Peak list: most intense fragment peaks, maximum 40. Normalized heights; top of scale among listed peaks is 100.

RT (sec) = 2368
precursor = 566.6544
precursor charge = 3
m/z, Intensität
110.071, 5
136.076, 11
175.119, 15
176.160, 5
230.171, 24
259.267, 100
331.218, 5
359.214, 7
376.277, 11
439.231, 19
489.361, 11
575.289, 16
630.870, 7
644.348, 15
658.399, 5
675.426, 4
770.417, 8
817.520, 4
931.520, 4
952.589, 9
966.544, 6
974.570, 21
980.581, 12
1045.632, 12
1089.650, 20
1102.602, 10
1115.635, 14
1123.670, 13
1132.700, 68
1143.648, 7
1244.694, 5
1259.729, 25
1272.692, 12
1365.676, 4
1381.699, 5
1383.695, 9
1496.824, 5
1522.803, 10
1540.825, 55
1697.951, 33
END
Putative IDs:
- [+229.1629]-TEDIK[+229.1629]VDTYR, probability 99%
Formula: C69[13C]8H126N16[15N]2O24; Monoisotopic mass: 1696.9401 Da; Precursor mass error: +0.7 ppm; Intensity explained: 28%; From protein: Peptide chain release factor 2 (prfB, P28367); Measured neutral mass: 1696.941 Da; Residues whose order the peaks leave open: E2-D3, I4-K5, V6-D7, T8-Y9
Assignments: {"175.119": "y1+", "439.231": "y3+", "1123.670": "y7+", "331.218": "b1+", "575.289": "b3+", "1045.632": "b5+", "1259.729": "b7+", "1697.951": "prec+", "136.076": "immonium Y", "230.171": "whole tag"}
Probable co-eluting peptide: [+229.1629]-EK[+229.1629]TYYEVTM[+15.9949]EEC[+57.0215]THQLHR (5+), giving b3+ 817.520, b4+ 980.581, b5+ 1143.648, b6+ 1272.692

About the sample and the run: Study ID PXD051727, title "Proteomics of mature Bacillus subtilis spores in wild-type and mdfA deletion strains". Origin (species): Bacillus subtilis PY79. Conditions of this sample: strain: PY79; material: mature spores; extract: high pH reversed-phase peptide fraction; fraction: 2. Enzyme used for proteolysis: trypsin. Measurements were performed with Orbitrap Fusion as the instrument.